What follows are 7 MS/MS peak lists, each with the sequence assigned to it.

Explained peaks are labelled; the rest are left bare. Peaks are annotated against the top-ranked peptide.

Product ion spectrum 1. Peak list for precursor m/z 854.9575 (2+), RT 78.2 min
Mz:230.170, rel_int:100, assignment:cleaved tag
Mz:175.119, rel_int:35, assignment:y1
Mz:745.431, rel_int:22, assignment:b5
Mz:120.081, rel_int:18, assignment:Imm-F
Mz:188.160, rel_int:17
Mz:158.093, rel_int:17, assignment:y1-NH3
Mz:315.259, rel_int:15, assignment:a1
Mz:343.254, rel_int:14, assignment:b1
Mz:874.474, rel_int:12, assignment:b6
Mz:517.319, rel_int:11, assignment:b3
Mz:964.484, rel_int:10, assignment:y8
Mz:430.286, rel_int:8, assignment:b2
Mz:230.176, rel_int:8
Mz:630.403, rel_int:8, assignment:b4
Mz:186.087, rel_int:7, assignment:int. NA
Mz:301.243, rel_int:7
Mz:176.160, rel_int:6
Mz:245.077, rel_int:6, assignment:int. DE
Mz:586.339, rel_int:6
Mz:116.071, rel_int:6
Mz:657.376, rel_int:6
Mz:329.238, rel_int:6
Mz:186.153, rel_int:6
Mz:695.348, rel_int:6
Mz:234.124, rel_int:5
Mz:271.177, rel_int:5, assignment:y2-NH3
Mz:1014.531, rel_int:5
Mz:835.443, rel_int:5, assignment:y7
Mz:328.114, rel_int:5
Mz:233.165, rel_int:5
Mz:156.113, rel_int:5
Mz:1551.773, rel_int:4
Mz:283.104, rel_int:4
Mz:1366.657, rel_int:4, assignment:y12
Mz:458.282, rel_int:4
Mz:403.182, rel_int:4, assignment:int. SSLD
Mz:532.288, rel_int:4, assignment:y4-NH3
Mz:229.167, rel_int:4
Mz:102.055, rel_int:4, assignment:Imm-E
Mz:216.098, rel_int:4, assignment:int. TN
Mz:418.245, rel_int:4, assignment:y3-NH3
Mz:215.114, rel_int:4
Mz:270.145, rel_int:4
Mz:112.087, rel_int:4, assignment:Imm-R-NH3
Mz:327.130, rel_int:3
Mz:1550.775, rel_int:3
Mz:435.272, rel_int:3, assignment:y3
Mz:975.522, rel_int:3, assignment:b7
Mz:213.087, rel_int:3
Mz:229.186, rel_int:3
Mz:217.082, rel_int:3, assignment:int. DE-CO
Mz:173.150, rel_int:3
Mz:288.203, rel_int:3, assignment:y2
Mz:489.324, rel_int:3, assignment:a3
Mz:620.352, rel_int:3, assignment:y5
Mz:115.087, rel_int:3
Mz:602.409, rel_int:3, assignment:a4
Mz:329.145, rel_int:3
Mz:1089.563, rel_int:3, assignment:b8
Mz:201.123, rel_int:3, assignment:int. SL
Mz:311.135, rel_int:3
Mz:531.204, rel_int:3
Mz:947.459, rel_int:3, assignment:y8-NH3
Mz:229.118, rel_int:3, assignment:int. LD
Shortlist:
- [TMT6plex]-ISSLDETNANFLR: confident
Molecular formula: C71[13C]4H122N19[15N]O25; Mass error: +0.6 ppm; Intensity explained: 70%

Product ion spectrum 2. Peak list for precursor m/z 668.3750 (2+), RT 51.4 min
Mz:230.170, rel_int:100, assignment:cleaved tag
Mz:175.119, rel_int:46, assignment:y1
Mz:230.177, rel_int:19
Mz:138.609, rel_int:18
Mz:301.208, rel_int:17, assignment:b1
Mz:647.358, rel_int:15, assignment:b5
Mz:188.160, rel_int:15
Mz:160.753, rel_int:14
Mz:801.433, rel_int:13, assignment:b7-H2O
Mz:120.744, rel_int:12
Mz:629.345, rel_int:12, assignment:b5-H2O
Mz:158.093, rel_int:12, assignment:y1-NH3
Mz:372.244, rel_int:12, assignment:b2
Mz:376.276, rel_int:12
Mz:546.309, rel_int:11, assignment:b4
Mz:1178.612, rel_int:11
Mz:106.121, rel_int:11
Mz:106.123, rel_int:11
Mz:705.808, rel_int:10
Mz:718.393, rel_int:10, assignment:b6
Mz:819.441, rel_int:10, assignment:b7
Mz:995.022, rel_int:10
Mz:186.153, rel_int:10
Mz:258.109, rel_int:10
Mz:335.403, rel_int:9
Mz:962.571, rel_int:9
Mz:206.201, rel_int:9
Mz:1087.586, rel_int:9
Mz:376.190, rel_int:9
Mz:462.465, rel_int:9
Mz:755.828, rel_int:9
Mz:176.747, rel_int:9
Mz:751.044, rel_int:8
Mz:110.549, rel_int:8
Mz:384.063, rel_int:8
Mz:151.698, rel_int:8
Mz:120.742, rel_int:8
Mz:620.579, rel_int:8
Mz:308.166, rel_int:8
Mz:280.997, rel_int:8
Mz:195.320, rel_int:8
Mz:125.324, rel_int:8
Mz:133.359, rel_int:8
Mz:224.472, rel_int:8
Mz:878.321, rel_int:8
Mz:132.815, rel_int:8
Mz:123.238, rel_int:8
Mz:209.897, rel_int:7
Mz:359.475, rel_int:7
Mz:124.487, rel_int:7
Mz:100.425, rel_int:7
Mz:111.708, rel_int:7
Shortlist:
- [TMT6plex]-AASSTATVTAAR: confident
Molecular formula: C52[13C]4H99N16[15N]O20; Mass error: -0.2 ppm; Intensity explained: 40%

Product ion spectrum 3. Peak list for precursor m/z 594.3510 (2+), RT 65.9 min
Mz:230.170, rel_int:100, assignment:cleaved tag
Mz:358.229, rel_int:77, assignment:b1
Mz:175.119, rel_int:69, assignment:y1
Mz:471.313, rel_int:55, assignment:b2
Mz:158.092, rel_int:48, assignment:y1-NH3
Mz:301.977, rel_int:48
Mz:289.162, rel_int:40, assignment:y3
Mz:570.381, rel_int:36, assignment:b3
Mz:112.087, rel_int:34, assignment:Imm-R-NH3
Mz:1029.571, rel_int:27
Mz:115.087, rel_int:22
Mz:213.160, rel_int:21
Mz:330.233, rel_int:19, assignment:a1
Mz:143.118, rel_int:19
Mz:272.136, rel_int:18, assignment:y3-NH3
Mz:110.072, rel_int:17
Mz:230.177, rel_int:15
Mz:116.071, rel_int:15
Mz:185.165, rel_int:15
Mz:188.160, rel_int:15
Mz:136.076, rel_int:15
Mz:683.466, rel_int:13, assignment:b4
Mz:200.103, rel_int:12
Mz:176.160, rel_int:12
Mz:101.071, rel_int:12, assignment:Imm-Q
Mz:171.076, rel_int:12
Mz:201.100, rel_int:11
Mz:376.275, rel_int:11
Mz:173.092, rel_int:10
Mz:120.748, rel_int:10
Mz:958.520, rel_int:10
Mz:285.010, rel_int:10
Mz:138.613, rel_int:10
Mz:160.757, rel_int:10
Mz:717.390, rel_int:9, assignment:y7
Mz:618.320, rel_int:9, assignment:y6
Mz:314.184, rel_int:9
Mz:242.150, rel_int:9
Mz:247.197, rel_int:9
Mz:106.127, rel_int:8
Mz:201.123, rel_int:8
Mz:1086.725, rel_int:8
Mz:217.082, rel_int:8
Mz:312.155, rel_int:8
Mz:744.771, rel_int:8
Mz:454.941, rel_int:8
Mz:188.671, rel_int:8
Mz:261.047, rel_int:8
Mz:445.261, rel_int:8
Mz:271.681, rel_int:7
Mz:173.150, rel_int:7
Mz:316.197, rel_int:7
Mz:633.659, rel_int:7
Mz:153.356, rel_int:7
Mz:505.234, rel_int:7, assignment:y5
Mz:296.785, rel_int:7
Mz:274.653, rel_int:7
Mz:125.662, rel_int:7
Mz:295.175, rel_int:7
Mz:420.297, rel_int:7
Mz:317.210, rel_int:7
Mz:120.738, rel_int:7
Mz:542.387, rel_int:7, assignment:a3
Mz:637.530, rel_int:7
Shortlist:
- [TMT6plex]-QLVLSEGGR: confident
Molecular formula: C48[13C]4H91N14[15N]O16; Mass error: +0.1 ppm; Intensity explained: 50%

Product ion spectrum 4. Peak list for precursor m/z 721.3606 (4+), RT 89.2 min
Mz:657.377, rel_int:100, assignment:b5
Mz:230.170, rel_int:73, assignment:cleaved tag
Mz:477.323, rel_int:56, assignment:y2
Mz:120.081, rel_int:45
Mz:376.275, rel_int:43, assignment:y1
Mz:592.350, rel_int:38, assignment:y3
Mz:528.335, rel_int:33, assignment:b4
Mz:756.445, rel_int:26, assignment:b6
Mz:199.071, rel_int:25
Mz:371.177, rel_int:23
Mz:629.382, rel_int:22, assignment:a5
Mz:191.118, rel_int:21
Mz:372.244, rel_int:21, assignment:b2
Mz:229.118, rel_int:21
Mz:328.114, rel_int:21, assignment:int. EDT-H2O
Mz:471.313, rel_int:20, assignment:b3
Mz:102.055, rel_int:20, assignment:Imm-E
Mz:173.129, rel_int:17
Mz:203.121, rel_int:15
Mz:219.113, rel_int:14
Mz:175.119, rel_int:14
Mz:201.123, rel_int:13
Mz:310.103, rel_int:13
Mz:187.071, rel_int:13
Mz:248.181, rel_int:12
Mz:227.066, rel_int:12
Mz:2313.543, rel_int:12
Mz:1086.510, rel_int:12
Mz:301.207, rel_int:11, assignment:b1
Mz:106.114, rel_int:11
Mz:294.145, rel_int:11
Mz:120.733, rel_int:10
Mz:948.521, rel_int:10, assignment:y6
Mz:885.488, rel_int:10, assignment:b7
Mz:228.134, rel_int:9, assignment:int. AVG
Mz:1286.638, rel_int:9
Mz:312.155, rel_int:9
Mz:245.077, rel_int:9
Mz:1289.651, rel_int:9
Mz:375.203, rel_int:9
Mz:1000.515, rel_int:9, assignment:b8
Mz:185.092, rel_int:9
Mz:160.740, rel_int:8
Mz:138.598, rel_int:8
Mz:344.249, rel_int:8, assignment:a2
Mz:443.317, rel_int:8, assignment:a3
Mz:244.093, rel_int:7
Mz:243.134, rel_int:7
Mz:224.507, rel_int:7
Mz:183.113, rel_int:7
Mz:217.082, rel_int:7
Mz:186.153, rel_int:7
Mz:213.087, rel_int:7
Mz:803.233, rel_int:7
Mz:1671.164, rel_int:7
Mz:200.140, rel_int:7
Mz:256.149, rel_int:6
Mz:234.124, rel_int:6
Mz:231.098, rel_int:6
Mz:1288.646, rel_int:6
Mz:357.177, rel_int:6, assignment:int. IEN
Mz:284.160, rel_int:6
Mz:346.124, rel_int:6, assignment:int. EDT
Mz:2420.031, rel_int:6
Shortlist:
- [TMT6plex]-AAVGEVEDTEM[Oxidation]VESIENLEDTK[TMT6plex]: confident
Molecular formula: C115[13C]8H202N26[15N]2O48S; Mass error: -0.8 ppm; Intensity explained: 53%

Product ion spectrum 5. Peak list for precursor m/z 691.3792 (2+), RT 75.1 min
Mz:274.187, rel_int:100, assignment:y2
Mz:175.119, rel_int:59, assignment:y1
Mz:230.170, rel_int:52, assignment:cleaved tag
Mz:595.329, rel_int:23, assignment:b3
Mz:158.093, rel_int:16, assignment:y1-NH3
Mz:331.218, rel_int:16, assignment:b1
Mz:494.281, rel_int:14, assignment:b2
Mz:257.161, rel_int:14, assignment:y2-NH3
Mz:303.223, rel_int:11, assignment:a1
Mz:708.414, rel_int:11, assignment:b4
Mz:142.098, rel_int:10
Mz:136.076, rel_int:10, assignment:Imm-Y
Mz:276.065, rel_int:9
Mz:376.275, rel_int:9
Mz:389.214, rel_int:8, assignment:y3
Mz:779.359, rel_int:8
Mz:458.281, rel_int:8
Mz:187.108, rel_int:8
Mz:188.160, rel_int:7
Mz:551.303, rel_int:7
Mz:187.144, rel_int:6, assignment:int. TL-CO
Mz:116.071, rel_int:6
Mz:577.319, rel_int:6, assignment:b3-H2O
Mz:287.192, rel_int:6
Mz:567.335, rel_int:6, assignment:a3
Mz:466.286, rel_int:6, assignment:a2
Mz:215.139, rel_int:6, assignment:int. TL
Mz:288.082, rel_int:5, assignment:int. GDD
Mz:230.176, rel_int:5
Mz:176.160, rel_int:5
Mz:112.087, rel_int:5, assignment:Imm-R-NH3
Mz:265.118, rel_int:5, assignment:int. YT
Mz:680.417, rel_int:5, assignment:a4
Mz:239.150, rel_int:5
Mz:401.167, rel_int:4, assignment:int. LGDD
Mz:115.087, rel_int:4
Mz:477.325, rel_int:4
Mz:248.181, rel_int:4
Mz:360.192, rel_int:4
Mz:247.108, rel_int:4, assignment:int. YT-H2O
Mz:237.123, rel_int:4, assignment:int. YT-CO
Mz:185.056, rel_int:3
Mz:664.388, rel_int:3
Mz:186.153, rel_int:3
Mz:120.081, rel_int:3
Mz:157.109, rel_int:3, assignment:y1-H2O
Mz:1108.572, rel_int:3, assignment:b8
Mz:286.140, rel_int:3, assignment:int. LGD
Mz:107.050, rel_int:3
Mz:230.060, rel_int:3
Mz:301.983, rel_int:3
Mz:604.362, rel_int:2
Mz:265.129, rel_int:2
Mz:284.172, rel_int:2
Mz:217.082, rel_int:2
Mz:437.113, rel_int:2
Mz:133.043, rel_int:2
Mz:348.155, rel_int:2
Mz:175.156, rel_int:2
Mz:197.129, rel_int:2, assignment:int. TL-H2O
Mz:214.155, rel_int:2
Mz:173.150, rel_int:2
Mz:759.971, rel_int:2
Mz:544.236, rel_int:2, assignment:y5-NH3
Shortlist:
- [TMT6plex]-TYTLLGDDVR: confident
Molecular formula: C58[13C]4H101N14[15N]O20; Mass error: -1.0 ppm; Intensity explained: 73%

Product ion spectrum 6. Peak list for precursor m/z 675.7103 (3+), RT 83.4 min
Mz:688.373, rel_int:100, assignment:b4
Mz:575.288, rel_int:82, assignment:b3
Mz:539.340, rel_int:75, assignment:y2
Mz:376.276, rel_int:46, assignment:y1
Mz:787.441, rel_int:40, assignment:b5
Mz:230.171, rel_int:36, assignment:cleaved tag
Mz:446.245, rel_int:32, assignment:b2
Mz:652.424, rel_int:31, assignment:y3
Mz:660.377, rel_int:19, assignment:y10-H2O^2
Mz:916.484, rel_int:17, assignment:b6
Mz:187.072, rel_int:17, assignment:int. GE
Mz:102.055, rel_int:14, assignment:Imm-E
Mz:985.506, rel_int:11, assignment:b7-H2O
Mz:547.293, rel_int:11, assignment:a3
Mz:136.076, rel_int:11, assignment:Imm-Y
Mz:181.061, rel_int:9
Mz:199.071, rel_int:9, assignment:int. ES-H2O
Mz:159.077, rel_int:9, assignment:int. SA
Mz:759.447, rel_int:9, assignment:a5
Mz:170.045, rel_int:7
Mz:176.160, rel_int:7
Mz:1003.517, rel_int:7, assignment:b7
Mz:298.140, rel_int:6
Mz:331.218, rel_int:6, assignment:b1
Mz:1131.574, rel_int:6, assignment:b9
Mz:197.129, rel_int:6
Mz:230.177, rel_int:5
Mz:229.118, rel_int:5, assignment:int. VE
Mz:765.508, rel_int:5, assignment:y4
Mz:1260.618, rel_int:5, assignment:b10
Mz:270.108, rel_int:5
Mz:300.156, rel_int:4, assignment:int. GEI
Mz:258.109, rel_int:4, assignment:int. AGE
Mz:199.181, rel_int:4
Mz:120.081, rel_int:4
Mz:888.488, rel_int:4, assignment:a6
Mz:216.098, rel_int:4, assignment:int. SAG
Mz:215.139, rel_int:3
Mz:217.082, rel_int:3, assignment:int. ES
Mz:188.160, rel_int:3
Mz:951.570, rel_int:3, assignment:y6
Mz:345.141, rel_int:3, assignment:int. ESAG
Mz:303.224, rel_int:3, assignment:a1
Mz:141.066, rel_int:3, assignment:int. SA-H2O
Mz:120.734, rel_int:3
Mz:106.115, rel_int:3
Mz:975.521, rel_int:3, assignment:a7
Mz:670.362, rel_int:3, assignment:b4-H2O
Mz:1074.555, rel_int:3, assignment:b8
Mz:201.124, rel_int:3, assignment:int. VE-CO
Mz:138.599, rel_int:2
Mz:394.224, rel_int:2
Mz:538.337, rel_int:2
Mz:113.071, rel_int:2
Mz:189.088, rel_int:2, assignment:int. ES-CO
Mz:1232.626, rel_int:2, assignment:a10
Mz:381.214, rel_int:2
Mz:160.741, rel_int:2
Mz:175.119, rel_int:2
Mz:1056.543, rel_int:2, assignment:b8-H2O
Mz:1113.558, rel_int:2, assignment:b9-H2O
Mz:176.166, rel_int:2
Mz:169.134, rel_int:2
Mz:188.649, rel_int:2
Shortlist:
- [TMT6plex]-TDELVESAGEIIYK[TMT6plex]: confident
Molecular formula: C85[13C]8H151N17[15N]2O30; Mass error: +0.4 ppm; Intensity explained: 88%

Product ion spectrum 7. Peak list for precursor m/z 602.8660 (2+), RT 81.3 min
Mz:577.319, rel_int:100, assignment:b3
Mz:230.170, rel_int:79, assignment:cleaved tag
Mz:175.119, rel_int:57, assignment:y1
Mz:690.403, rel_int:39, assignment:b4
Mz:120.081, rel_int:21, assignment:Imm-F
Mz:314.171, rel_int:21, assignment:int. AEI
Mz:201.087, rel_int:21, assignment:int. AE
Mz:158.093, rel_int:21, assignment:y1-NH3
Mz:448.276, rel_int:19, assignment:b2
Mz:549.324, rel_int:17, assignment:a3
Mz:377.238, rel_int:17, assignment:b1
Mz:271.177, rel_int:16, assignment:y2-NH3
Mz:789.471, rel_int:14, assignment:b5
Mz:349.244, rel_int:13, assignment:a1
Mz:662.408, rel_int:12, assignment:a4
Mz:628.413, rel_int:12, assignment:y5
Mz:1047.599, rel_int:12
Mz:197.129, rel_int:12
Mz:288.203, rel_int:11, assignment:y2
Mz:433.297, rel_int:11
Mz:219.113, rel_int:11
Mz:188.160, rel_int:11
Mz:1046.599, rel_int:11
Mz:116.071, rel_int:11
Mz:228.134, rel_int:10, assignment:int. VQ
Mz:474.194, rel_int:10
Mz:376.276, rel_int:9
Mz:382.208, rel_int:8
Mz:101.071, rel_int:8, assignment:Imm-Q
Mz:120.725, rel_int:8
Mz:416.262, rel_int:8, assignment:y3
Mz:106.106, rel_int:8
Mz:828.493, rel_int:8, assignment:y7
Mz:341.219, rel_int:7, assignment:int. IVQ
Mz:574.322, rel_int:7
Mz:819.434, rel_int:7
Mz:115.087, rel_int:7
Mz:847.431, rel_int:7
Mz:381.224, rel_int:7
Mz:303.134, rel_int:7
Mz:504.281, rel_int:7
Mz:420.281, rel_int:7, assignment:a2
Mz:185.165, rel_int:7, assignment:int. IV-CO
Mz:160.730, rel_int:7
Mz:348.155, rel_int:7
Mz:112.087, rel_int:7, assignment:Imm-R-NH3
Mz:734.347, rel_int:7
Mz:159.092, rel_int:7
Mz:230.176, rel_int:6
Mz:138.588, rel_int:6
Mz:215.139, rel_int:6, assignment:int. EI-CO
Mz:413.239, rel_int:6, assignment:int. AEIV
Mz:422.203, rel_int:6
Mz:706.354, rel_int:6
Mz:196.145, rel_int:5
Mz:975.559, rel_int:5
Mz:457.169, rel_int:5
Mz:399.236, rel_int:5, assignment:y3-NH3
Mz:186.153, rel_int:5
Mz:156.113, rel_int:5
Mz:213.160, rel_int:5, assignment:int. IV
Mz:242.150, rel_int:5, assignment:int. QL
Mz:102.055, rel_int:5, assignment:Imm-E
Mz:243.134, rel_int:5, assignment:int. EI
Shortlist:
- [TMT6plex]-FAEIVQLR: confident
Molecular formula: C53[13C]4H94N13[15N]O14; Mass error: -0.3 ppm; Intensity explained: 70%

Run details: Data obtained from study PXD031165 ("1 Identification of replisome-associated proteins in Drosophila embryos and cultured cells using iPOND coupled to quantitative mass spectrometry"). Taxon: Drosophila melanogaster. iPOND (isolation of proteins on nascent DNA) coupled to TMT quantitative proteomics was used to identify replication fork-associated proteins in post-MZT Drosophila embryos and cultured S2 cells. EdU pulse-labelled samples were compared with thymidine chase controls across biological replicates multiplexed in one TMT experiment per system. Recorded for this sample: material: whole embryos; time: 3-5 h after egg laying (post-MZT); extract: iPOND streptavidin pull-down of EdU-labelled nascent chromatin; multiplexed conditions: EdU pulse and thymidine chase replicates. Proteins were cut into peptides with trypsin. The peptide ions were fragmented by HCD.